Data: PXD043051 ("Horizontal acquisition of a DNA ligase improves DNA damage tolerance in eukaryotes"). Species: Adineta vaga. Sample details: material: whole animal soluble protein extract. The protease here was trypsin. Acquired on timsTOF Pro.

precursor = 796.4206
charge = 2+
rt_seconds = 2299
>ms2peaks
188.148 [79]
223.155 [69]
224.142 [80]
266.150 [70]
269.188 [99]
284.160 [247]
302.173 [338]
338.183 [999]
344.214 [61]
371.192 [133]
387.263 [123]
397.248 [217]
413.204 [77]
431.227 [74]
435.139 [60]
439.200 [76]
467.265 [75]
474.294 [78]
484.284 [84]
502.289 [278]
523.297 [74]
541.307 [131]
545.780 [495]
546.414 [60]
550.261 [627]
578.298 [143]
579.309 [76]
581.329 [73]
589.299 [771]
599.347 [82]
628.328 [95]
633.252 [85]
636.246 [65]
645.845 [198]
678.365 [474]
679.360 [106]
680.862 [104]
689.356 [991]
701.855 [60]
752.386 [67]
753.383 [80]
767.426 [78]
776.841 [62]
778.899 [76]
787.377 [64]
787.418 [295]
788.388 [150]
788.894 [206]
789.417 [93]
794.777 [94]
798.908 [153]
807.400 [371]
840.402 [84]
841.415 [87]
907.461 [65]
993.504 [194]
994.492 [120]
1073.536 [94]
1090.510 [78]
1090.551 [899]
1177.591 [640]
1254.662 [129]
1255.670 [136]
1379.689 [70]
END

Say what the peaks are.
284.160 b3-H2O, 302.173 b3, 338.183 y2, 371.192 int(SPSV), 397.248 b4-H2O, 413.204 int(PSVE), 474.294 a5, 484.284 b5-H2O, 502.289 b5, 545.780 y9++, 550.261 y4, 581.329 b6-H2O, 589.299 y10++, 599.347 b6, 645.845 y11++, 678.365 y5, 689.356 y12++, 767.426 b8-H2O, 787.418 precursor-H2O++, 807.400 y6, 993.504 y8, 1073.536 y9-NH3, 1090.551 y9, 1177.591 y10, 1254.662 b12, 1255.670 b12 M+1

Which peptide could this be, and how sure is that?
{"TLSISPSVEKPDYR": "very strong"}

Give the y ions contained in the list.
y2, y4, y5, y6, y8, y9, y10, y11 and y12.

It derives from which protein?
Methionine synthase (XAT740_LOCUS3733, A0A813U1N8, Adineta ricciae), residues 151 to 164.

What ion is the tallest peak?
For m/z 338.183, the assignment is y2: the last 2 residues (YR), charge 1+.

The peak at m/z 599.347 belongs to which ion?
At m/z 599.347: b6, corresponding to the first 6 residues (TLSISP), charge 1+.